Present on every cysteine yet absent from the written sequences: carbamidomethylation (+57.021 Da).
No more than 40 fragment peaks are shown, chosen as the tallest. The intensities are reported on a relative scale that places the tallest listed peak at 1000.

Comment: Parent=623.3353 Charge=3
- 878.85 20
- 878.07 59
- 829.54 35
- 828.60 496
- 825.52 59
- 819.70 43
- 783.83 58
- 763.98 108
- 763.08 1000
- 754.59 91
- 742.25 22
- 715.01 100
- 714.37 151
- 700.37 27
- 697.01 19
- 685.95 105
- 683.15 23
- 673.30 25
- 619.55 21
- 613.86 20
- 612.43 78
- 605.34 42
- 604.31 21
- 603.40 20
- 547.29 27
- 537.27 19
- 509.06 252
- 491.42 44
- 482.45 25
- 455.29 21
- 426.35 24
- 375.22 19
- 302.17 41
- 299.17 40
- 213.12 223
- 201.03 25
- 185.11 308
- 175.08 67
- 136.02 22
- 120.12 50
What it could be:
#1 LVMPGFLERPYNYIR (very high)
Modifications: none
Calculated monoisotopic mass: 1866.9815 Da
Precursor error: +1.4 ppm
Matched intensity: 76%
Bonds covered: 9 of 14
Measured neutral mass: 1866.984 Da
Order not fixed by the main ion series: L7-E8, P10-I14
Assignments:
F immonium 120.12
Y immonium 136.02
y1+ 175.08
a2+ 185.11
b2+ 213.12
y7++ 491.42
y12+++ 509.06
y9++ 612.43
y10++ 685.95
b12-H2O++ 700.37
y11++ 714.37
y12++ 763.08
y6+ 825.52
y13++ 828.60
y14++ 878.07

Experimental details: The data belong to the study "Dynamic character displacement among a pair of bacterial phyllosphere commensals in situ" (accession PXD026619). Organisms in this study: Rhizobium sp. Leaf68 and Sphingomonas sp. Leaf257. For digestion, trypsin was used. Acquired on Orbitrap Fusion with HCD. Fragment tolerance: 0.5 m/z.